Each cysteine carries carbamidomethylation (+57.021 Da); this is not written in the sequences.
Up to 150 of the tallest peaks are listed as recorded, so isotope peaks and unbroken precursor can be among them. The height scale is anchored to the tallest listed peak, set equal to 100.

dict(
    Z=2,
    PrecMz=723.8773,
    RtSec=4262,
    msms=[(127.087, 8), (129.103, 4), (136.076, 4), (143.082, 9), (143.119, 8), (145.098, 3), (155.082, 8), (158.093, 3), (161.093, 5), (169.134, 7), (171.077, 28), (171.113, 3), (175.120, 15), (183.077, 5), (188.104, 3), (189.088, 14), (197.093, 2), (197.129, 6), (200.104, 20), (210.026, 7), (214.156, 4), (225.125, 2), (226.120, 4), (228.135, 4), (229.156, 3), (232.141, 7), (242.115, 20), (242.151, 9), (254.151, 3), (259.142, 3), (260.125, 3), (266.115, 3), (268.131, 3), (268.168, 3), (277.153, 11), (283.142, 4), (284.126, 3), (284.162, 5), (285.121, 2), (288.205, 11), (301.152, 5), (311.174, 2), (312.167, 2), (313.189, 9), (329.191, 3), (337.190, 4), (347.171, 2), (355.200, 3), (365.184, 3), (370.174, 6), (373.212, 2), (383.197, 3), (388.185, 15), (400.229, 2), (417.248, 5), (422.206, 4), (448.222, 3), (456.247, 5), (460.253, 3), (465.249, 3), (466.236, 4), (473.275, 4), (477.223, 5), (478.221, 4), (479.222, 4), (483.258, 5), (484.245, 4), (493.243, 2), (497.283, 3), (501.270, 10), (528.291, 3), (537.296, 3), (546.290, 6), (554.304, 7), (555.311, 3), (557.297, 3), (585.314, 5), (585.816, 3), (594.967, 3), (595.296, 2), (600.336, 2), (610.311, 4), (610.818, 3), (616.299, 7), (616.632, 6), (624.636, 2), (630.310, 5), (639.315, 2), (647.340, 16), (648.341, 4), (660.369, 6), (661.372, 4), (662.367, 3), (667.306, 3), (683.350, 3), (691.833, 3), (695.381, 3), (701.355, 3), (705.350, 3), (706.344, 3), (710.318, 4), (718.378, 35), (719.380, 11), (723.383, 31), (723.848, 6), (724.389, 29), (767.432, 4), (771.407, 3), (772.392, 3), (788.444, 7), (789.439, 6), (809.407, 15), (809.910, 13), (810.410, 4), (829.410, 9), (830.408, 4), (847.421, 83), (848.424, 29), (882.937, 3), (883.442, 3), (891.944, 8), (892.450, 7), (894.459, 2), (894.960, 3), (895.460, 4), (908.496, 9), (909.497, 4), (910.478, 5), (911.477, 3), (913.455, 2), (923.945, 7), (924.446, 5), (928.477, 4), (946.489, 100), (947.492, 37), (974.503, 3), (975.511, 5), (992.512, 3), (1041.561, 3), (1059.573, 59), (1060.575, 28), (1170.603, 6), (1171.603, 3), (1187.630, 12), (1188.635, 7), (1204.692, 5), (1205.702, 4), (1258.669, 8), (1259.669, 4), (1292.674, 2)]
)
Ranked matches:
1. STAQLVEATEELR, probability 0.99
Modifications: none
Calculated mass: 1445.7362 Da
Precursor error: +2.7 ppm
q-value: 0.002
From protein: Laminin subunit beta-2 (LAMB2, P55268)
Neutral mass: 1445.740 Da
Specificity: one end was not made by the enzyme
Order not shown by the fragments: S1-T2
Matched peaks: 158.09 y1-NH3; 161.09 a2; 171.08 b2-H2O; 175.12 y1; 189.09 b2; 200.10 int AQ; 214.16 int QL-CO; 242.12 b3-H2O; 242.15 int QL; 260.13 b3; 283.14 int TAQ-H2O; 288.21 y2; 301.15 int TAQ; 313.19 int AQL; 370.17 b4-H2O; 388.19 b4; 417.25 y3; 473.28 a5; 483.26 b5-H2O; 484.25 b5-NH3; 501.27 b5; 546.29 y4; 585.31 y10-H2O++; 585.82 y10-H2O++ 13C; 600.34 b6; 630.31 y5-NH3; 647.34 y5; 648.34 y5 13C; 701.36 y6-NH3; 718.38 y6; 719.38 y6 13C; 829.41 y7-H2O; 830.41 y7-H2O 13C; 847.42 y7; 848.42 y7 13C; 928.48 y8-H2O; 946.49 y8; 947.49 y8 13C; 1041.56 y9-H2O; 1059.57 y9; 1060.58 y9 13C; 1170.60 y10-NH3; 1171.60 y10-NH3 13C; 1187.63 y10; 1188.64 y10 13C; 1258.67 y11; 1259.67 y11 13C

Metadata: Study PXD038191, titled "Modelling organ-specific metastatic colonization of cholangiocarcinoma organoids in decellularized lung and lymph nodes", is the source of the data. The analysed material came from Homo sapiens. Sample conditions: material: decellularized lung tissue. Digestion: trypsin. The instrument in this experiment was Orbitrap Fusion Lumos; ions were fragmented by HCD.